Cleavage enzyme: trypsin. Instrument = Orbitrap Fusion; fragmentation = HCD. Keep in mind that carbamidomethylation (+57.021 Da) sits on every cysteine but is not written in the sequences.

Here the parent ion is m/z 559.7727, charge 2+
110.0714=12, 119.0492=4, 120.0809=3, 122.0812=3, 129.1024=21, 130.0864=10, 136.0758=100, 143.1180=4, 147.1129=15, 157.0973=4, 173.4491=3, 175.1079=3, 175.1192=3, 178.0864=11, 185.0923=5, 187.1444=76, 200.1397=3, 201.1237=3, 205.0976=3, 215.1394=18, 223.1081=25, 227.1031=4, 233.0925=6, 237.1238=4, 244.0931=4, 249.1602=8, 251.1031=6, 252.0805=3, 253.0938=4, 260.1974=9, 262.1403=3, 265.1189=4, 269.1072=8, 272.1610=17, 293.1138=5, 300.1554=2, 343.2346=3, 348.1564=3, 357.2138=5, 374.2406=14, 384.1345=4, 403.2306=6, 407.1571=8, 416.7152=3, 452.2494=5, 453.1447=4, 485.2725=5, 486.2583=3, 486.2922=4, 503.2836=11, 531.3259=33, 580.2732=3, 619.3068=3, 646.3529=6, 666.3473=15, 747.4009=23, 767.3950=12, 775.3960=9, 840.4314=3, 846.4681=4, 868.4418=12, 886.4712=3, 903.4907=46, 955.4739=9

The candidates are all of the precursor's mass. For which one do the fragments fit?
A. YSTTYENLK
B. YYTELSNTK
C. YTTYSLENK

Chosen: A (YSTTYENLK). Ion types: b and y; matched: 9 for A, 2 for B and 4 for C.

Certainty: near certain
Annotated peaks: 129.1024 (y1-H2O) | 130.0864 (y1-NH3) | 136.0758 (Y immonium) | 147.1129 (y1) | 223.1081 (a2) | 233.0925 (b2-H2O) | 251.1031 (b2) | 260.1974 (y2) | 357.2138 (y3-NH3) | 374.2406 (y3) | 407.1571 (int(YEN)) | 485.2725 (y4-H2O) | 486.2583 (y4-NH3) | 503.2836 (y4) | 666.3473 (y5) | 767.3950 (y6) | 868.4418 (y7) | 955.4739 (y8)